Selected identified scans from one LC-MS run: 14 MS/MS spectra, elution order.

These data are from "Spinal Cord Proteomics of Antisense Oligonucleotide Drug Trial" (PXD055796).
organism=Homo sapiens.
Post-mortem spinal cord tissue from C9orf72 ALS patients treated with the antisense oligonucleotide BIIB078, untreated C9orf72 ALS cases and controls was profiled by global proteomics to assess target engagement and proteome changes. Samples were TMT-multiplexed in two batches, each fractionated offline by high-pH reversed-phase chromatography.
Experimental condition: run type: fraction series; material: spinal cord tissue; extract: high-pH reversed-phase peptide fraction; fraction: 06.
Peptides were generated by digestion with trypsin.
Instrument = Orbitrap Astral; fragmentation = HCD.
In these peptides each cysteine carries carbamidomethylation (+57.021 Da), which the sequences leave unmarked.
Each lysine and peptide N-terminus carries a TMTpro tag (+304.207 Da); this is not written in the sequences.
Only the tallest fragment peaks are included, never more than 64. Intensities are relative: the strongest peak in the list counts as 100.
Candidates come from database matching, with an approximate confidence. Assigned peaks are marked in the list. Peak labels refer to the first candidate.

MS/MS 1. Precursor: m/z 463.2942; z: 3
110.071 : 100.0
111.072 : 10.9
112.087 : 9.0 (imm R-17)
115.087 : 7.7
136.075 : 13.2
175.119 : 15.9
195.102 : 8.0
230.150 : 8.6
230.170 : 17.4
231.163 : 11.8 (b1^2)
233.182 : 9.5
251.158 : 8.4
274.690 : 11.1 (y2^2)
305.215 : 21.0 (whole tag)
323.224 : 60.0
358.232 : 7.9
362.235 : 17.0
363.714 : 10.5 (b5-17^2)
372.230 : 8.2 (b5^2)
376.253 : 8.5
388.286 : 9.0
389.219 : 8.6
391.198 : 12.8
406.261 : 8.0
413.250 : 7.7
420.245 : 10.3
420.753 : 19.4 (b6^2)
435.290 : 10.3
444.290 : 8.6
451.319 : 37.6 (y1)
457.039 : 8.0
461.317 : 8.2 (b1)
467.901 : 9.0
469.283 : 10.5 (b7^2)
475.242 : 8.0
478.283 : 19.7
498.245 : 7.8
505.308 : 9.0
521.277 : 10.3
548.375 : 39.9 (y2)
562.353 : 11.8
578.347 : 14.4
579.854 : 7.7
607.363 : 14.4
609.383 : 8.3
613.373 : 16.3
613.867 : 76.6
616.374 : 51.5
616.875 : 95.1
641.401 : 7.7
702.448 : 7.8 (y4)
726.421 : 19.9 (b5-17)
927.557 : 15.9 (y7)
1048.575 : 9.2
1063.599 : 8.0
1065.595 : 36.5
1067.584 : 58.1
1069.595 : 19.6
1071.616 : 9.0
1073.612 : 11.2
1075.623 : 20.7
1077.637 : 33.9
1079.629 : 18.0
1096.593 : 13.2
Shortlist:
1) RPGAGPPK (0.95)
Elemental formula: C50[13C]14H108N14[15N]4O15

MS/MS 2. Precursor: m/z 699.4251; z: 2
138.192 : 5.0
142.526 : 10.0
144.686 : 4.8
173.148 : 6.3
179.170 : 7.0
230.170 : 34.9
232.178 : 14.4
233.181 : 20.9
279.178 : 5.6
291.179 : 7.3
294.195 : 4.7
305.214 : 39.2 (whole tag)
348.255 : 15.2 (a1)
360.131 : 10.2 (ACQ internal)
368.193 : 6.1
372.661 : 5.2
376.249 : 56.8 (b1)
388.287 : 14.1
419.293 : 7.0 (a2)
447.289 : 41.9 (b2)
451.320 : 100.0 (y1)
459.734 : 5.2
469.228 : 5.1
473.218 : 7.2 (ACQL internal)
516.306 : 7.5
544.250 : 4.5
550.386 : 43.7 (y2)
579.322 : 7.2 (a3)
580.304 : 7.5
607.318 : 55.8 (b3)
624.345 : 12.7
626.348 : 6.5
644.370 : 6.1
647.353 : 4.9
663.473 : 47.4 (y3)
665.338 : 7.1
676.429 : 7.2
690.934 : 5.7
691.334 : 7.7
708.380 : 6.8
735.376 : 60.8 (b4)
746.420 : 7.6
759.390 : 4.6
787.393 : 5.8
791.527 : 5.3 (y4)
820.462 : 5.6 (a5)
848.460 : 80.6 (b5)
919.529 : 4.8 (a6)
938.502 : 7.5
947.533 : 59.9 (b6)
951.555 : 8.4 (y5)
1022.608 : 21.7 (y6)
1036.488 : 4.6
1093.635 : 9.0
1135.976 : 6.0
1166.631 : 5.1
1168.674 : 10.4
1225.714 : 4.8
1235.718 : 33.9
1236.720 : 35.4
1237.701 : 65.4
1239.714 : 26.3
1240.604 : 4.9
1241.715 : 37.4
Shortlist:
1) AACQLVK (0.99)
Elemental formula: C49[13C]14H110N12[15N]4O16S

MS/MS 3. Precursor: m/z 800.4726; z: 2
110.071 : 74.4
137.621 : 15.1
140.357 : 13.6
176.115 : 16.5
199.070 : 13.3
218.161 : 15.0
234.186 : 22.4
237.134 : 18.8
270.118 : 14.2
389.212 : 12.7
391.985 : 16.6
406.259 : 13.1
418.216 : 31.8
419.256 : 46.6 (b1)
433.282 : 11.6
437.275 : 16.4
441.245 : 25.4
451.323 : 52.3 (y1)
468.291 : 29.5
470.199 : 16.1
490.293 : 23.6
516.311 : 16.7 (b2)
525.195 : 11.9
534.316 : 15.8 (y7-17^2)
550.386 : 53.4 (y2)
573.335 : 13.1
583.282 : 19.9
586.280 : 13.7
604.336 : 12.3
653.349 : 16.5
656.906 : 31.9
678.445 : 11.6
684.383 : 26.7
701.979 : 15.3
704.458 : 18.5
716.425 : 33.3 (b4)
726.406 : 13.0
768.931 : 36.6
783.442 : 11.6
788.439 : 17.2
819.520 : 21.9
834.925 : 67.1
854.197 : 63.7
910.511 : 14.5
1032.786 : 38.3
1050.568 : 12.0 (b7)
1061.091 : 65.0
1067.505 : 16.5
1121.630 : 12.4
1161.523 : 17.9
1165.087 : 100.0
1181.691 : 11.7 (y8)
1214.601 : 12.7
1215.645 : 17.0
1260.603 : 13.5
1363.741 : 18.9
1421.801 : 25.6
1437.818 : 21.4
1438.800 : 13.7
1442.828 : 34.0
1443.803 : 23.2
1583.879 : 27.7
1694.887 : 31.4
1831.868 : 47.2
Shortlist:
1) NPVTGNYVK (0.90)
Elemental formula: C60[13C]14H120N14[15N]4O20

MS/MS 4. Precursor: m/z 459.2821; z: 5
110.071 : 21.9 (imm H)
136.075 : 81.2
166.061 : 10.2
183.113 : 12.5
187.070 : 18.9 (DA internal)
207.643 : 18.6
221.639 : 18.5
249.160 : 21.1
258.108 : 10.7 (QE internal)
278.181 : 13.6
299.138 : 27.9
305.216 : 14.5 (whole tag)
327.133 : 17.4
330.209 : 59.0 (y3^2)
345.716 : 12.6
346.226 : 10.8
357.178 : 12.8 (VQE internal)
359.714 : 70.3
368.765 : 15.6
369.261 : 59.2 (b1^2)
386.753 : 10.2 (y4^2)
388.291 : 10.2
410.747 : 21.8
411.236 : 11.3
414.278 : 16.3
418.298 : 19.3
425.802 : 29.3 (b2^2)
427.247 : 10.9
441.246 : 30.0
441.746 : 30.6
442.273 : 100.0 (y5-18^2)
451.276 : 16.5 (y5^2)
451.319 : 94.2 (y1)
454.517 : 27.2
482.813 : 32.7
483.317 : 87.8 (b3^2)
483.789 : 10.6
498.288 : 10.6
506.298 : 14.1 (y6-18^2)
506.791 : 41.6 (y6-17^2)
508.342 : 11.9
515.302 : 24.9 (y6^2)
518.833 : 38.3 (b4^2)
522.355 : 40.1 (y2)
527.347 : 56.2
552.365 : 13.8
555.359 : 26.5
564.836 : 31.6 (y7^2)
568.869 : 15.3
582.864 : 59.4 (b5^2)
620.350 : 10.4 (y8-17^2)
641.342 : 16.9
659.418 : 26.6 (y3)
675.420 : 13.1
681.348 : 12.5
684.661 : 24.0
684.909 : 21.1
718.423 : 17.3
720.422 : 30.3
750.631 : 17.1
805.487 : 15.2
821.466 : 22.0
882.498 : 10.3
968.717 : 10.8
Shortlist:
1) KLDAQVQELHAK (0.99)
Elemental formula: C84[13C]21H177N21[15N]6O28

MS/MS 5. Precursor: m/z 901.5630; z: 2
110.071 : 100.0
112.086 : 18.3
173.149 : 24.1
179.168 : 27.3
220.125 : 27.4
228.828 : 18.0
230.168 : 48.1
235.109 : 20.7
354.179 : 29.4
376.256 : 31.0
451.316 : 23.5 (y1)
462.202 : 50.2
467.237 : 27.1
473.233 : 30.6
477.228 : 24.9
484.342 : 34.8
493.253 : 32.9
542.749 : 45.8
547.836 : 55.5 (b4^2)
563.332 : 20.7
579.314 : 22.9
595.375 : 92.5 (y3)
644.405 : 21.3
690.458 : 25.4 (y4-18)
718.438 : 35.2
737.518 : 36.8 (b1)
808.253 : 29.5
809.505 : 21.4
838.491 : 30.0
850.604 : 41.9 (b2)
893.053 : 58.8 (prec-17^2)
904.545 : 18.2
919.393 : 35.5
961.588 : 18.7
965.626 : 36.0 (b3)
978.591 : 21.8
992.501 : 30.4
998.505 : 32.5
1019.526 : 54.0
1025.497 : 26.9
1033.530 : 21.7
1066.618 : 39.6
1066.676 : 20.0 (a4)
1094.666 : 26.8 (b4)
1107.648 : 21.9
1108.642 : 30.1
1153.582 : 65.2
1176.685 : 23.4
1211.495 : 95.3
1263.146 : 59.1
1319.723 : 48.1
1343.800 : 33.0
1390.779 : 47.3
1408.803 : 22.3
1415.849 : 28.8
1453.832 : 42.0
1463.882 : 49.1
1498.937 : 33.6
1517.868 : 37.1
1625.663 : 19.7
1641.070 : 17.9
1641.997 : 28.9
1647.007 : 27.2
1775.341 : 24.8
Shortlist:
1) KLDELGSK (0.95)
Elemental formula: C62[13C]21H143N13[15N]6O23

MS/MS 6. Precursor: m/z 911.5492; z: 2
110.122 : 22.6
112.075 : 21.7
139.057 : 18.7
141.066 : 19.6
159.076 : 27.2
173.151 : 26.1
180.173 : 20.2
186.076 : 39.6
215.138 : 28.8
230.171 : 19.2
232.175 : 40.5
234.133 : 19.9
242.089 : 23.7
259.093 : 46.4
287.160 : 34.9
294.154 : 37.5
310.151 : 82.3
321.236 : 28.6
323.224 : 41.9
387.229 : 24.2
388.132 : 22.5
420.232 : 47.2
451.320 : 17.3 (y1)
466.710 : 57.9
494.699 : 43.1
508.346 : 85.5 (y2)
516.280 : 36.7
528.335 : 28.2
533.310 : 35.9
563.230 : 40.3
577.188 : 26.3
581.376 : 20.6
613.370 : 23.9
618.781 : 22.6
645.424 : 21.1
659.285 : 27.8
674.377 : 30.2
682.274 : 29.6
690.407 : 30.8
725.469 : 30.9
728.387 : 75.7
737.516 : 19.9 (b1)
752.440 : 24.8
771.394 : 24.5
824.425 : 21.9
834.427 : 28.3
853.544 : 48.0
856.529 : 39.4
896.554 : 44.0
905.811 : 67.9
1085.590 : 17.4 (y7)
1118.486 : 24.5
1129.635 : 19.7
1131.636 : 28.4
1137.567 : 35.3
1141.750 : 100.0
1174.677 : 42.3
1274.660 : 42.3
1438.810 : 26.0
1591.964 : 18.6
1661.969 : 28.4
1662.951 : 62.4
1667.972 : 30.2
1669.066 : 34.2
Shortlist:
1) KDDSFLGK (0.90)
Elemental formula: C64[13C]21H139N13[15N]6O23

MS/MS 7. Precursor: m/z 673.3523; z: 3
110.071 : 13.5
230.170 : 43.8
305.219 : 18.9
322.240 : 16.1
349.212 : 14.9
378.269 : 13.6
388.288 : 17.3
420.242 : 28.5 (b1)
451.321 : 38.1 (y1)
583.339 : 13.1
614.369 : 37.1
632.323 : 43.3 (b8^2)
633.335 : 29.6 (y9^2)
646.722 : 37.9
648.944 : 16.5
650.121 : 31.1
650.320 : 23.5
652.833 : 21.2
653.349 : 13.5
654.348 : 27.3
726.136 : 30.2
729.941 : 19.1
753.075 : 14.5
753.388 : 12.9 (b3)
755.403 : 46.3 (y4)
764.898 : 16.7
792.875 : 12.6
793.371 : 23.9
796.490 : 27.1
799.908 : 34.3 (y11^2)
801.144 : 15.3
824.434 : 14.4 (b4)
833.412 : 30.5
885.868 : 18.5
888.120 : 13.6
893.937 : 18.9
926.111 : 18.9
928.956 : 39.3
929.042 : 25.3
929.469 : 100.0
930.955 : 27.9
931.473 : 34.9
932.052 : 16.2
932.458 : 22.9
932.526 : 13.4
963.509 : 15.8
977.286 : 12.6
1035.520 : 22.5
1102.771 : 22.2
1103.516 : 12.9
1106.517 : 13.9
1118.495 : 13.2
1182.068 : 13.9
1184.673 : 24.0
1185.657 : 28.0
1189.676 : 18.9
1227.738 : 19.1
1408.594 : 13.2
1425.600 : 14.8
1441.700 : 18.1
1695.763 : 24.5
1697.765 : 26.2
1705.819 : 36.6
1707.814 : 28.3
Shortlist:
1) DWFAARPDCGSK (0.90)
Elemental formula: C77[13C]14H138N20[15N]4O25S

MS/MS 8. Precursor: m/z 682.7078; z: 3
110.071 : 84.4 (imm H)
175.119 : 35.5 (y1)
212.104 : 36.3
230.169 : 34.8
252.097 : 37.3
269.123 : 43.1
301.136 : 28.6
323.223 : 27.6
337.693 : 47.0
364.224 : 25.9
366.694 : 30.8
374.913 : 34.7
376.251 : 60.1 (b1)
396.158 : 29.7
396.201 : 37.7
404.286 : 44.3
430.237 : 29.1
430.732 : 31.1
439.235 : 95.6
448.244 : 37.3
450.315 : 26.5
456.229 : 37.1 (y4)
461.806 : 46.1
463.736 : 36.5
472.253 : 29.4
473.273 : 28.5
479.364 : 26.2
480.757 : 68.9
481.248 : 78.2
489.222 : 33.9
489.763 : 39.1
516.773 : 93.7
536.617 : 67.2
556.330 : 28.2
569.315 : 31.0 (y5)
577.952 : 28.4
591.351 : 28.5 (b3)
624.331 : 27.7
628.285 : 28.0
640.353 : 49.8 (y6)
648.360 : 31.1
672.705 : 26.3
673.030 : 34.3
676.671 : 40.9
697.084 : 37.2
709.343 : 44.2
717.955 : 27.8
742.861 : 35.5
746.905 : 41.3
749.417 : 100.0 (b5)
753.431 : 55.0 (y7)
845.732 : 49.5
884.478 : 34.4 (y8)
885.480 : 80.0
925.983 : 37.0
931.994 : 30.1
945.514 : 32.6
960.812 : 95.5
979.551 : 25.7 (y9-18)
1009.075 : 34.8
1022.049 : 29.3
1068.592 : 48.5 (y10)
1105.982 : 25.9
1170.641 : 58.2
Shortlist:
1) ASQTGQTALMLAISHGR (0.98)
Elemental formula: C80[13C]7H149N25[15N]2O27S

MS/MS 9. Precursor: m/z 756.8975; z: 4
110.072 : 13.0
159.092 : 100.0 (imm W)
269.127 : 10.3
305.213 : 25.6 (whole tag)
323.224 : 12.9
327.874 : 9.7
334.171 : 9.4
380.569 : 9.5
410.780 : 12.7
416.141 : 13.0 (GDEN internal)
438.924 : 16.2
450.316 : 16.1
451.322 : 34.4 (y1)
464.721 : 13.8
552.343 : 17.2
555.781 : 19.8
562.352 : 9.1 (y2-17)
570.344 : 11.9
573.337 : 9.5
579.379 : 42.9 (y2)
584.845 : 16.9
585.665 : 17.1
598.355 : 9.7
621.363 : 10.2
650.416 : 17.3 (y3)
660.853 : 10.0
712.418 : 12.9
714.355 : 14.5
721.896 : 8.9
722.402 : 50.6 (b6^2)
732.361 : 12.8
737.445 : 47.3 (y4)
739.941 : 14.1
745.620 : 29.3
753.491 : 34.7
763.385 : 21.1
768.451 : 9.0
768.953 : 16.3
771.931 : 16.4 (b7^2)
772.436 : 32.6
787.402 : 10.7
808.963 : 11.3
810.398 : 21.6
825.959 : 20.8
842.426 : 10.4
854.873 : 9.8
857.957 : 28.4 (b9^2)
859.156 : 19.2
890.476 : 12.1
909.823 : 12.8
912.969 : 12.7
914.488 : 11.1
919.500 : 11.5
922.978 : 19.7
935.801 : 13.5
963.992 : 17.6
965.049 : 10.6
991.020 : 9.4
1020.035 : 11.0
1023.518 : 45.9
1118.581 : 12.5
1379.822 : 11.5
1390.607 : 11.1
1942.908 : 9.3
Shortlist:
1) M(ox)KPWFEVGDENSGWSAQK (0.90)
Elemental formula: C118[13C]21H209N27[15N]6O39S

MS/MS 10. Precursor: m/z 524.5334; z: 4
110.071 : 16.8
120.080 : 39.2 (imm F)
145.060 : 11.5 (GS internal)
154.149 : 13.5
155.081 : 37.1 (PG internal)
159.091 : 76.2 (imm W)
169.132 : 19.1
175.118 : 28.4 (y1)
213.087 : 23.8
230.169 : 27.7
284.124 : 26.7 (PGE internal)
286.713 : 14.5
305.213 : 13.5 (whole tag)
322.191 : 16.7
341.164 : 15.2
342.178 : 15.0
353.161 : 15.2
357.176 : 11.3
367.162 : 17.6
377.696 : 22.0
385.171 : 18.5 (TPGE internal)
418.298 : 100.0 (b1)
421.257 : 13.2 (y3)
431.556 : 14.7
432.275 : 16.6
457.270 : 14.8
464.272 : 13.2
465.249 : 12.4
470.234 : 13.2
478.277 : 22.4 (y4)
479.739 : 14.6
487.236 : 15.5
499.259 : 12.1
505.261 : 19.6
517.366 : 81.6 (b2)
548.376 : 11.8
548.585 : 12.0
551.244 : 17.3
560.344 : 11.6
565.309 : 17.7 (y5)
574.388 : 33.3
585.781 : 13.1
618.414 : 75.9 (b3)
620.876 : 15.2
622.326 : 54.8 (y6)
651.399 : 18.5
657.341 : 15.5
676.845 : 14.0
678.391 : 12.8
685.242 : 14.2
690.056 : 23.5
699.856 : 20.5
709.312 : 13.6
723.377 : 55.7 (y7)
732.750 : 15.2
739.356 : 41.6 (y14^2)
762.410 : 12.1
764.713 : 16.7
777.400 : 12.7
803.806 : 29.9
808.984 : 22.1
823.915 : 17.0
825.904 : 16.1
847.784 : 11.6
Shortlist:
1) LVTPGETPSWTGSGFVR (0.99)
Elemental formula: C89[13C]7H148N22[15N]2O28

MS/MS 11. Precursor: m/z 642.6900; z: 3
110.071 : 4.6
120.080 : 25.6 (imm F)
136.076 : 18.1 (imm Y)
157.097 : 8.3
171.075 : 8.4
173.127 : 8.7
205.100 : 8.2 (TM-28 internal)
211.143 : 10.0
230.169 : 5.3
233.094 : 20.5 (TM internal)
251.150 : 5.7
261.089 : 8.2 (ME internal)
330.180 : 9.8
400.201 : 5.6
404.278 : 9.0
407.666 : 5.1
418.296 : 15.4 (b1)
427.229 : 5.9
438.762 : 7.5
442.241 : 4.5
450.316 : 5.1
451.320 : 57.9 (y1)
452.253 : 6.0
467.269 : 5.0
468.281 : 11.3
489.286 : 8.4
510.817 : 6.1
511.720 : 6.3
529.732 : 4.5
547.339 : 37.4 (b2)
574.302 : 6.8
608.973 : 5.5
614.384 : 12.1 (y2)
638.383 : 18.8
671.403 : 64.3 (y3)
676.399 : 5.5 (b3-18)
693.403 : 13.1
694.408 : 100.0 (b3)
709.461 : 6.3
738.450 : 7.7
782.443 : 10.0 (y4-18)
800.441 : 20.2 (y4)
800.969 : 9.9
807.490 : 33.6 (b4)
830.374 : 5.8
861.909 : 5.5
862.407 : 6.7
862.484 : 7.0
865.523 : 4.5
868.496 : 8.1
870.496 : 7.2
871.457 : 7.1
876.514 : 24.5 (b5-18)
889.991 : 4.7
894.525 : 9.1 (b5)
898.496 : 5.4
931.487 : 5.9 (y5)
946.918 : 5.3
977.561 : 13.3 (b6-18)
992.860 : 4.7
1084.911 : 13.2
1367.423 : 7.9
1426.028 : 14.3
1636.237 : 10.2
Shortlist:
1) IEFISTMEGYK (0.99)
Elemental formula: C76[13C]14H142N14[15N]4O25S

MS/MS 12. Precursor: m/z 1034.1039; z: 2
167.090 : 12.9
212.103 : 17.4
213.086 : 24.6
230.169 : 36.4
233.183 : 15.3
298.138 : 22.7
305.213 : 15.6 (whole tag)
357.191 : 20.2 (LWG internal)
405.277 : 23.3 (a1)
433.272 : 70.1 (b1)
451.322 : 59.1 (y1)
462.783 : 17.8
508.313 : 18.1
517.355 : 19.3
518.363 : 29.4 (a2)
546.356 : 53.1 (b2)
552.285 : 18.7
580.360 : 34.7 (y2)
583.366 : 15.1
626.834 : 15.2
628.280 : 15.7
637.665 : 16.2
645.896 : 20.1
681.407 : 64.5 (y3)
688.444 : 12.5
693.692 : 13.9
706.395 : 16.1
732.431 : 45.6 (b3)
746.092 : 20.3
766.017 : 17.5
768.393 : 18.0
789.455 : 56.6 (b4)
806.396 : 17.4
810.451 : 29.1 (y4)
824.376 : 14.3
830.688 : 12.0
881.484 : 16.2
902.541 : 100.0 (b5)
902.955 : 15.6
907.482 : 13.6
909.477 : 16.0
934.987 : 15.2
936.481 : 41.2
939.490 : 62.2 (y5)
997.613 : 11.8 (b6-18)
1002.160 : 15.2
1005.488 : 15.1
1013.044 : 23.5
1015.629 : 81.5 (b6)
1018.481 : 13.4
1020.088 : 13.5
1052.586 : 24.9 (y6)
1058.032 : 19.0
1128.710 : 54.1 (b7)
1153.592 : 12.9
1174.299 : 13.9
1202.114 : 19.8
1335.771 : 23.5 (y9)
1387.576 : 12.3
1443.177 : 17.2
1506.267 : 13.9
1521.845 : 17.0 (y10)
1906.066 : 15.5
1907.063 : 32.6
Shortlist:
1) QLWGLLIEETEK (0.99)
Elemental formula: C83[13C]14H157N17[15N]4O27

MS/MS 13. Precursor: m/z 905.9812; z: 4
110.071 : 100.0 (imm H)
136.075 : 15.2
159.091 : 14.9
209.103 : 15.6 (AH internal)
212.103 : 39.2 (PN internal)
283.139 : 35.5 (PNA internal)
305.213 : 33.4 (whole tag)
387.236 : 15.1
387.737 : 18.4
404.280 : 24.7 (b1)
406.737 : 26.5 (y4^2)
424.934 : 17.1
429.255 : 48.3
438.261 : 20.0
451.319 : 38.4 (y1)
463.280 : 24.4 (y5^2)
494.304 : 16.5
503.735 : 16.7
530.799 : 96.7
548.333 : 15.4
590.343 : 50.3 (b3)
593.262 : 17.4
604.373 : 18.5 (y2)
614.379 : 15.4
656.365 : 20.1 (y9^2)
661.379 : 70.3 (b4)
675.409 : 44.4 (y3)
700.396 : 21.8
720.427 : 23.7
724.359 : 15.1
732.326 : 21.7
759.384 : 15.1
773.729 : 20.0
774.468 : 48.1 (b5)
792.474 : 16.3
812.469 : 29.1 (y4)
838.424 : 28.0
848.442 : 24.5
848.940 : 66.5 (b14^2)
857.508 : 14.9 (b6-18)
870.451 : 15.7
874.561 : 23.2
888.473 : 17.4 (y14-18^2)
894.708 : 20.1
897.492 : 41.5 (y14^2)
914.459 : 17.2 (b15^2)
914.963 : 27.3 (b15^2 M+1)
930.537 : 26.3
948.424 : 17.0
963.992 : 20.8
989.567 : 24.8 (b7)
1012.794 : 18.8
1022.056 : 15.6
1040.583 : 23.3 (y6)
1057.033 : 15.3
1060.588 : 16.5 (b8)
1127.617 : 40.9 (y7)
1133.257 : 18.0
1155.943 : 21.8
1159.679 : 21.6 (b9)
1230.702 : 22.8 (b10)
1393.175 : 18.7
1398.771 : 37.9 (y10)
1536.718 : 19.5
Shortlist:
1) VADALTNAVAHVDDMPNALSALSDLHAH(ox)K (0.99)
Elemental formula: C144[13C]14H256N40[15N]4O50S

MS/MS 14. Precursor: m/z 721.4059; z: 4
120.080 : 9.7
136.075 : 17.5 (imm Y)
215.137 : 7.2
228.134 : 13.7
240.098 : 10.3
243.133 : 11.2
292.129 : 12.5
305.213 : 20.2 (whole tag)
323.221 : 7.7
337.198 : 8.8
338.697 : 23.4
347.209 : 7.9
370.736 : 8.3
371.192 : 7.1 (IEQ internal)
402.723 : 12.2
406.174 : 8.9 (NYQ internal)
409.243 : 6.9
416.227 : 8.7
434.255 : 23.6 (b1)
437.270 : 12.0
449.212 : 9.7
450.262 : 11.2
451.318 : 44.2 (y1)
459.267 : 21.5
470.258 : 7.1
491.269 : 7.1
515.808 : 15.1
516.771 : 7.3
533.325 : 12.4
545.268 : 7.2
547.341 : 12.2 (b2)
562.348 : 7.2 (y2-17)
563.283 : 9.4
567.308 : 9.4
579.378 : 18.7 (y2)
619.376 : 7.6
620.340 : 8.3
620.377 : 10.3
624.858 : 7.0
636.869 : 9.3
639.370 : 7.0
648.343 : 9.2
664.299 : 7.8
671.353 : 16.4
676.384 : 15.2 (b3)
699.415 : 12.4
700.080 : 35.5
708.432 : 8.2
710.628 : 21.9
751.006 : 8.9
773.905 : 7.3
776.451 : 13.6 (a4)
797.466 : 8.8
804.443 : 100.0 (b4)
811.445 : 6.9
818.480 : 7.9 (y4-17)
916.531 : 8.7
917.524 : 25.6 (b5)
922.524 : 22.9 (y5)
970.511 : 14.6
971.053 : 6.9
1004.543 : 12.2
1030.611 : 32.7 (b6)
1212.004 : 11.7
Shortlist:
1) EIEQLIELANYQVLSQQQK (0.99)
Elemental formula: C116[13C]14H214N28[15N]4O40